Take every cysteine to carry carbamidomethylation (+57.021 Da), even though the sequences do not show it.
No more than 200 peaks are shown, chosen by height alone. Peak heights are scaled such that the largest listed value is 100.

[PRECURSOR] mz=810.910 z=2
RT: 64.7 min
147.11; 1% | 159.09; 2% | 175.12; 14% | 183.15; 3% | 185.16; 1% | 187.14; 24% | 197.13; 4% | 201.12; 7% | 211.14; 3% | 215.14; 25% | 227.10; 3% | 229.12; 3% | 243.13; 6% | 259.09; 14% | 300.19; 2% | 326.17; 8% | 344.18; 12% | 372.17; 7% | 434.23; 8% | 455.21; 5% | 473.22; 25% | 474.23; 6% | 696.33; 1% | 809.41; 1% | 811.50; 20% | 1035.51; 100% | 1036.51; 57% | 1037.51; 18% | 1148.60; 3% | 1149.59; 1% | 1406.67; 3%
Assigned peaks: 175.12 = y1+ | 183.15 = internal IP-CO | 187.14 = a2+ | 197.13 = b2-H2O+ | 211.14 = internal IP | 215.14 = b2+ | 227.10 = internal PE | 243.13 = internal LE | 259.09 = internal EE | 326.17 = b3-H2O+ | 344.18 = b3+ | 372.17 = internal LEE | 434.23 = y4+ | 455.21 = b4-H2O+ | 473.22 = b4+ | 474.23 = b4+ M+1 | 696.33 = y6+ | 1035.51 = y9+ | 1036.51 = y9+ M+1 | 1037.51 = y9+ M+2 | 1148.60 = y10+ | 1406.67 = y12+
Hits:
1. TLEEIPELFDSATR 99%
Formula: C71H113N17O26
Theoretical neutral mass: 1619.8043 Da
Bond coverage: 7 of 13
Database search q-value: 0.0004
Order not fixed by the main ion series: T1-L2, P6-L8, F9-D10, S11-T13

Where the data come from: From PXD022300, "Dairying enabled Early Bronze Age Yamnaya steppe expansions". Conditions of this sample: organism: Homo sapiens; material: dental calculus (ancient). Digestion of the proteins employed trypsin. The mass spectrometer used for acquisition was Q Exactive HF.